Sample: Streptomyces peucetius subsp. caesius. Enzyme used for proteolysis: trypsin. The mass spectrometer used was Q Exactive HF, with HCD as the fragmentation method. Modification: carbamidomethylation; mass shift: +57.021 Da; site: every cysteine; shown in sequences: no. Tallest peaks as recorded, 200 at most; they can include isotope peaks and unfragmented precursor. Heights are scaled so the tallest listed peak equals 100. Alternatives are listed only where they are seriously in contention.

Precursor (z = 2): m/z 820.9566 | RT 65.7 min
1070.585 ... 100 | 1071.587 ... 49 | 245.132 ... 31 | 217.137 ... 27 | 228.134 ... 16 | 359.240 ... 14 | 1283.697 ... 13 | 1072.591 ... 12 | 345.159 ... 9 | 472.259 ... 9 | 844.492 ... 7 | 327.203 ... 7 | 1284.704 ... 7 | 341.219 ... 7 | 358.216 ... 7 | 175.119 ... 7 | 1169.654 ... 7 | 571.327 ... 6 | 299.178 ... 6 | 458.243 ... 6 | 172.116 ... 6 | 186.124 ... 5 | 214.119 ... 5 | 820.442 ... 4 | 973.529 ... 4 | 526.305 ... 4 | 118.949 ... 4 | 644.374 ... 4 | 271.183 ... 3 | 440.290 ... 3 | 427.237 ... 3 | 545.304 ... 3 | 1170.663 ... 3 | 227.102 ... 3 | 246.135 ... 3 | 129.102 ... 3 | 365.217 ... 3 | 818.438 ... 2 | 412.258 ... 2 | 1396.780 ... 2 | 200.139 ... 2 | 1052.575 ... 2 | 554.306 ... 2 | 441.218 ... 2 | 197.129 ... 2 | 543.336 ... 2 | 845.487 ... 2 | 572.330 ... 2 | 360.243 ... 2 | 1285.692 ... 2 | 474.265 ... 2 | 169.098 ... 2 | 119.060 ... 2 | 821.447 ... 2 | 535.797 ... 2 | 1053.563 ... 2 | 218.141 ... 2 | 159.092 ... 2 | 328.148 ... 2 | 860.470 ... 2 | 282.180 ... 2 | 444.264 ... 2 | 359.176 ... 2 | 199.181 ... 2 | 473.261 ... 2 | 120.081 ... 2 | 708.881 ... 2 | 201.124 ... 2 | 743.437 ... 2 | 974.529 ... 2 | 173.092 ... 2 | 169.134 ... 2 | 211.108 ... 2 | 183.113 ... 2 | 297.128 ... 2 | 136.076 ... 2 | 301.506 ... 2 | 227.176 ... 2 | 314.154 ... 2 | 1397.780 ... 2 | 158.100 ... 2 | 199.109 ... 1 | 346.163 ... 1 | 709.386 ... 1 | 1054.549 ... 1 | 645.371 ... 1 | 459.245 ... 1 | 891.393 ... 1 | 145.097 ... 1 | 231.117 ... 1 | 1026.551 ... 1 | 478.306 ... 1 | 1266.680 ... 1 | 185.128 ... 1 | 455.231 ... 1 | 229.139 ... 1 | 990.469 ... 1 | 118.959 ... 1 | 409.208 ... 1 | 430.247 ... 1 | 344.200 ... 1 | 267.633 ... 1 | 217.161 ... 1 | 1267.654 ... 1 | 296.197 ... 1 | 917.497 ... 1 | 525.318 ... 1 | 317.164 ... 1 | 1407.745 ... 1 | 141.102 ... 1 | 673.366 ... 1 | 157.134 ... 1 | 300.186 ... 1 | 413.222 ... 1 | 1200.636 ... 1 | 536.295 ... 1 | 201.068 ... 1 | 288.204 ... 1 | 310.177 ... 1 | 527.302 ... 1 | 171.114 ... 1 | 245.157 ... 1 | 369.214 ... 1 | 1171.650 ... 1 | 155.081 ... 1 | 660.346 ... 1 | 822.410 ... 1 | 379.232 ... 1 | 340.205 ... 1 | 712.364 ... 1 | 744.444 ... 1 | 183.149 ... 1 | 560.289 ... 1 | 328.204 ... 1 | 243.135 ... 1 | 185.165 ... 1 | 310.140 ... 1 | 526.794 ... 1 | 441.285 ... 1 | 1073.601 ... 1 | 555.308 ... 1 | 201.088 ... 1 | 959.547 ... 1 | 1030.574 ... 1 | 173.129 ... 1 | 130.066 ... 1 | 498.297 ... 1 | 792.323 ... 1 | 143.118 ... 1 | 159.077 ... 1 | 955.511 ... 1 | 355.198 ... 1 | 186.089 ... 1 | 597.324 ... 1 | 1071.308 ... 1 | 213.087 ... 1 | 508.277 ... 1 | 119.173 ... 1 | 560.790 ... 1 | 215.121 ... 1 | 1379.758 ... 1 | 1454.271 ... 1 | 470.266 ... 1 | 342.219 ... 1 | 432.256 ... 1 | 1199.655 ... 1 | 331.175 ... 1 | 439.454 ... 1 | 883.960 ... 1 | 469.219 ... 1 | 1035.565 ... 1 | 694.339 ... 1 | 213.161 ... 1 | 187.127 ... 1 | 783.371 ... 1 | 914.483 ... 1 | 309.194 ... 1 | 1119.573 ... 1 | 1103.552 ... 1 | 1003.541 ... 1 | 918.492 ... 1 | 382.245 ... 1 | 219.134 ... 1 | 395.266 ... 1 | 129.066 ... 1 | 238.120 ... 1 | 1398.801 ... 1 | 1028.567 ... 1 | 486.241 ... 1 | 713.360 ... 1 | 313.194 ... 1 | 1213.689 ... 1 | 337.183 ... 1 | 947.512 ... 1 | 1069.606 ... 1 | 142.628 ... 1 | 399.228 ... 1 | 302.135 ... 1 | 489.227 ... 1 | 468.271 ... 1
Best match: MLINVPETVVADALR (confidence 99%)
Modified residues: none
Error: +1.2 ppm
Matched intensity: 71%
Species: Streptomyces peucetius
Observed mass: 1639.899 Da
Peaks accounted for:
143.12: internal VA-CO
157.13: internal AL-CO
169.13: internal VP-CO
171.11: internal VA
173.13: internal TV-CO
175.12: y1+
183.11: internal TV-H2O
185.13: internal AL
186.12: internal NV-CO
187.13: internal NV-CO 13C
197.13: internal VP
199.11: internal PE-CO
199.18: internal LI-CO
200.14: internal IN-CO
201.12: internal TV
214.12: internal NV
215.12: internal NV 13C
217.14: a2+
218.14: a2+ 13C
227.10: internal PE
227.18: internal LI
228.13: internal IN
229.14: internal IN 13C
245.13: b2+
246.14: b2+ 13C
288.20: y2+
310.14: internal PET-H2O
327.20: internal INV
328.15: internal PET
328.20: internal INV 13C
340.21: b3-H2O+
341.22: internal LIN
342.22: internal LIN 13C
358.22: b3+
359.24: y3+
360.24: y3+ 13C
440.29: internal LINV
444.26: a4+
455.23: b4-NH3+
472.26: b4+
473.26: b4+ 13C
474.27: y4+
526.79: y10-H2O++
535.80: y10++
536.30: y10++ 13C
543.34: a5+
545.30: y5+
554.31: b5-NH3+
555.31: b5-NH3+ 13C
571.33: b5+
572.33: b5+ 13C
597.32: internal PETVVA
644.37: y6+
743.44: y7+
744.44: y7+ 13C
844.49: y8+
973.53: y9+
974.53: y9+ 13C
1052.58: y10-H2O+
1053.56: y10-NH3+
1070.59: y10+
1071.59: y10+ 13C
1072.59: y10+ 13C2
1073.60: y10+ 13C3
1169.65: y11+
1170.66: y11+ 13C
1266.68: y12-NH3+
1283.70: y12+
1284.70: y12+ 13C
1379.76: y13-NH3+
1396.78: y13+
1397.78: y13+ 13C